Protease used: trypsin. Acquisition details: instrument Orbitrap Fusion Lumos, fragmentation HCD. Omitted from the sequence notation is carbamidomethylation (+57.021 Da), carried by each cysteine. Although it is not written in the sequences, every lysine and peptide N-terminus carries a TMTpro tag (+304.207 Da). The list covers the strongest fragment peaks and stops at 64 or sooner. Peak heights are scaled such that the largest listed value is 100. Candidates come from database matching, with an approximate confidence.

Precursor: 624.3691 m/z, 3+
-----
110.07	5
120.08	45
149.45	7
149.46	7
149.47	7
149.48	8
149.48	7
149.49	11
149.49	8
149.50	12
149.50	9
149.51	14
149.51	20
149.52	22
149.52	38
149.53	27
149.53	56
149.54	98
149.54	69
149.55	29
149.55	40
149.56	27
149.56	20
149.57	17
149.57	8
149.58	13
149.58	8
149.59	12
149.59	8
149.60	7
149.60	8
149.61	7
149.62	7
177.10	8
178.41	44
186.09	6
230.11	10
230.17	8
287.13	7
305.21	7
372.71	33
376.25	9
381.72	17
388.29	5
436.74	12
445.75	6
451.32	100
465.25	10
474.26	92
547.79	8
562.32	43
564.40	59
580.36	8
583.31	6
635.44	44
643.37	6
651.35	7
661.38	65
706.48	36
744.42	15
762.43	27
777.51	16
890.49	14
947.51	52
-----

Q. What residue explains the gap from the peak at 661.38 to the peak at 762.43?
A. Difference 101.05, in line with threonine (T) (residue mass 101.05).

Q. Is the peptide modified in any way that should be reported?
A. Nope.

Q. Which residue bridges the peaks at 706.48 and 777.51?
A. Observed difference: 71.03. Matching residue: alanine (A). Residue mass: 71.04.

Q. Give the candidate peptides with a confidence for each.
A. AGEVTQGFAAALK (firm)

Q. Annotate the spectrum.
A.
* 120.08 = immonium F
* 287.13 = TQG internal
* 305.21 = tag ion
* 376.25 = b1
* 451.32 = y1
* 562.32 = b3
* 564.40 = y2
* 635.44 = y3
* 643.37 = b4-H2O
* 661.38 = b4
* 706.48 = y4
* 744.42 = b5-H2O
* 762.43 = b5
* 777.51 = y5
* 890.49 = b6
* 947.51 = b7